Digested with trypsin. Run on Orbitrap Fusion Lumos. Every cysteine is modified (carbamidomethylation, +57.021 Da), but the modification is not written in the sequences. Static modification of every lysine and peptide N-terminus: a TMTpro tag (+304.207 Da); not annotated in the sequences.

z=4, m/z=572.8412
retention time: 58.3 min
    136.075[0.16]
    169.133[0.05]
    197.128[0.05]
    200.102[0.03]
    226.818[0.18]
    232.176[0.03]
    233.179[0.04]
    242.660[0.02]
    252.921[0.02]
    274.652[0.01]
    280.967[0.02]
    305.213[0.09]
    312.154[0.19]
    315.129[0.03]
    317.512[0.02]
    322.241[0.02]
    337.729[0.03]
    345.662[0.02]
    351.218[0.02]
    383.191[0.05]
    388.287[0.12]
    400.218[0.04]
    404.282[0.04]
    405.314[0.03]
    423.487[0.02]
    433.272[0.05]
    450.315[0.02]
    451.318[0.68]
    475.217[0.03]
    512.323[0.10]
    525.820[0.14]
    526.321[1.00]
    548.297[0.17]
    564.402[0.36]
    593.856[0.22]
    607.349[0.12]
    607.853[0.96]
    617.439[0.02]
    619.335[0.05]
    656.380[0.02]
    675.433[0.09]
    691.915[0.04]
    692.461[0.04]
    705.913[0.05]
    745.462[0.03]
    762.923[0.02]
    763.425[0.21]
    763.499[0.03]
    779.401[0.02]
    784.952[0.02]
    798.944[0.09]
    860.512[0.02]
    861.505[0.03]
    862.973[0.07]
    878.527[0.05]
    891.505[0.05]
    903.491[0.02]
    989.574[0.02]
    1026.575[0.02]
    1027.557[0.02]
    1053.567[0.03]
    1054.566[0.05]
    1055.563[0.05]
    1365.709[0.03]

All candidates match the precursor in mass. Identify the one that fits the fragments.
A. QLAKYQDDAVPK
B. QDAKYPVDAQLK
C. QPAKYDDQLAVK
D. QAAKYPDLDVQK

B

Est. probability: 99%
Matched peaks: 136.075 imm(Y), 169.133 int. PV-28, 197.128 int. PV, 200.102 int. AQ, 305.213 whole tag, 312.154 int. PVD, 315.129 int. DAQ, 383.191 int. PVDA, 433.272 b1, 451.318 y1, 475.217 int. YPVD, 526.321 b4(2+), 548.297 b2, 564.402 y2, 607.853 b5(2+), 619.335 b3, 656.380 b6(2+), 675.433 y3-17, 692.461 y3, 705.913 b7(2+), 763.425 b8(2+), 763.499 y4, 798.944 b9(2+), 860.512 y5-18, 861.505 y5-17, 862.973 b10(2+), 878.527 y5